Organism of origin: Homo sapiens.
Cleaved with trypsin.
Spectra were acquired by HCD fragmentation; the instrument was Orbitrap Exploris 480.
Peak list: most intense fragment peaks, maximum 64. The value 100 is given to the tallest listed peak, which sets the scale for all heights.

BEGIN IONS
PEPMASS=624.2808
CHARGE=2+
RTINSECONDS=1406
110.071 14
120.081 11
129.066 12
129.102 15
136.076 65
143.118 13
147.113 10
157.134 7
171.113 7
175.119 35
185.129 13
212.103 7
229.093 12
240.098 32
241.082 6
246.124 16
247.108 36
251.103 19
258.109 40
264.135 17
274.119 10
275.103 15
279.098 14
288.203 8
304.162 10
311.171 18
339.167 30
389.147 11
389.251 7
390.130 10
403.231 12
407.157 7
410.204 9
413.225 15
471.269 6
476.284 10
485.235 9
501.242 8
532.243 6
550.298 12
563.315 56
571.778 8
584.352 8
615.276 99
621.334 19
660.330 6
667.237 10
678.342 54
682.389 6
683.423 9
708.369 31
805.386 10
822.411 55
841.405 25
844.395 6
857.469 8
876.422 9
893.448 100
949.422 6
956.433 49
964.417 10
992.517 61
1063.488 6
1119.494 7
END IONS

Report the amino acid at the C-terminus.
Arginine (R)

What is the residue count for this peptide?
Residue count: 10.

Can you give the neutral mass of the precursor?
By the relation M = (m/z − 1.00728) × 2, M is 1246.547 Da.

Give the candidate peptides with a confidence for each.
QYDYDSSTIR
Confidence in the match: 99%

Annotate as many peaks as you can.
136.076	imm. Y
175.119	y1
264.135	a2
274.119	b2-H2O
275.103	b2-NH3
288.203	y2
389.147	b3-H2O
389.251	y3
390.130	b3-NH3
407.157	b3
476.284	y4
563.315	y5
615.276	prec-H2O^2
660.330	y6-H2O
667.237	b5-H2O
678.342	y6
841.405	y7
956.433	y8
1119.494	y9

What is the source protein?
Protein Niban 1 (NIBAN1, Q9BZQ8), residues 483 to 492.